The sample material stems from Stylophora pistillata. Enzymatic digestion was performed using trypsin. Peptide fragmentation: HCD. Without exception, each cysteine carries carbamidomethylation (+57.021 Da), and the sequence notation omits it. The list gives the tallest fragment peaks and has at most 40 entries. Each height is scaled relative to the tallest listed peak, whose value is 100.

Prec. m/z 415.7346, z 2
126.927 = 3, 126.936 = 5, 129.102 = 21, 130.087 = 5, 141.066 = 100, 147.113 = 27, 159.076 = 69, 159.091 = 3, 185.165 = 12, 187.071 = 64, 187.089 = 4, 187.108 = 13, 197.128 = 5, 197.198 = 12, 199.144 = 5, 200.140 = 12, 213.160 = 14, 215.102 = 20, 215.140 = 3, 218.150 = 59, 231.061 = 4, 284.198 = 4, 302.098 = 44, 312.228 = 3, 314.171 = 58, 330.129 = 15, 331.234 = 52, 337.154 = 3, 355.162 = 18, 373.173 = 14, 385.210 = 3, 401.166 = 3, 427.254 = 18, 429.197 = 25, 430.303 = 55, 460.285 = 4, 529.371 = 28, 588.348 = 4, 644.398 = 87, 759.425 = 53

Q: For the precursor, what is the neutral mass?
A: The value is 829.455 Da, the product of (m/z − 1.00728) and 2.

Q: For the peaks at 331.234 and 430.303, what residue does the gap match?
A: Gap of 99.069 observed, consistent with residue mass 99.068 for valine (V).

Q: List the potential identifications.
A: ADDVVIAK [confident, 99%]

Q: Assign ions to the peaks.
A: 129.102 [y1-H2O+] | 130.087 [y1-NH3+] | 147.113 [y1+] | 159.076 [a2+] | 185.165 [int(VI-CO)] | 187.071 [b2+] | 187.108 [int(DV-CO)] | 199.144 [int(VV)] | 200.140 [y2-H2O+] | 213.160 [int(VI)] | 215.102 [int(DV)] | 218.150 [y2+] | 231.061 [int(DD)] | 284.198 [int(VIA)] | 302.098 [b3+] | 312.228 [int(VVI)] | 314.171 [int(DVV)] | 330.129 [int(DDV)] | 331.234 [y3+] | 373.173 [a4+] | 401.166 [b4+] | 427.254 [int(DVVI)] | 429.197 [int(DDVV)] | 430.303 [y4+] | 529.371 [y5+] | 644.398 [y6+] | 759.425 [y7+]

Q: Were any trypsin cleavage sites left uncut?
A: Missed cleavages: none.

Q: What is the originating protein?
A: protein disulfide-isomerase (PDIL2-1, A0A2B4T1J6), residues 68 to 75 (shared; other genes: 1).